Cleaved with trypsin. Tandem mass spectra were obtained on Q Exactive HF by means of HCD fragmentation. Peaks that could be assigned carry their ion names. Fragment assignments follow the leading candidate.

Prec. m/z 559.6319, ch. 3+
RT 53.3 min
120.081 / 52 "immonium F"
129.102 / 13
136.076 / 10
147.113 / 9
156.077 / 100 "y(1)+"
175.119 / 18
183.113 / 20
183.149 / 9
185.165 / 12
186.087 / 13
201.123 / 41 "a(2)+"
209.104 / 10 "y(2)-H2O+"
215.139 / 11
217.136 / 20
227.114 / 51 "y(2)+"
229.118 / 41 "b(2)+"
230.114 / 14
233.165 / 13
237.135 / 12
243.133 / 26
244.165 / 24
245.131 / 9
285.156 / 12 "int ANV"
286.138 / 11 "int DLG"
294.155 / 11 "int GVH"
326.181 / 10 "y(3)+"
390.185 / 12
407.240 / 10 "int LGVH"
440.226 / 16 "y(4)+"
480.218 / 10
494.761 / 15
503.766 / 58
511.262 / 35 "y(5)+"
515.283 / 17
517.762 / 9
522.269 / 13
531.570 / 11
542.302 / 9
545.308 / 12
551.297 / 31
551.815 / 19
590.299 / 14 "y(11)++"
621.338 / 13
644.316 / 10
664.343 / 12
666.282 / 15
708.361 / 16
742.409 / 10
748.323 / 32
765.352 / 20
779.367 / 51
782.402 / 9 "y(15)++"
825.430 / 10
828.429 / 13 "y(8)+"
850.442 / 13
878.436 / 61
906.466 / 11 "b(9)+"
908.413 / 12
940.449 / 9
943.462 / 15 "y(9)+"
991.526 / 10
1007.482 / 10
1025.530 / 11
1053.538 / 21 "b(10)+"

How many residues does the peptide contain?
Residue count: 16.

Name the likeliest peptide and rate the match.
IDLGVHVDGFIANVAH
Assignment confidence: firm

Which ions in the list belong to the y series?
y1, y2, y3, y4, y5, y8, y9, y11 and y15.

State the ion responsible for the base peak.
At m/z 156.077: y(1)+, corresponding to the last residue (H), charge 1+.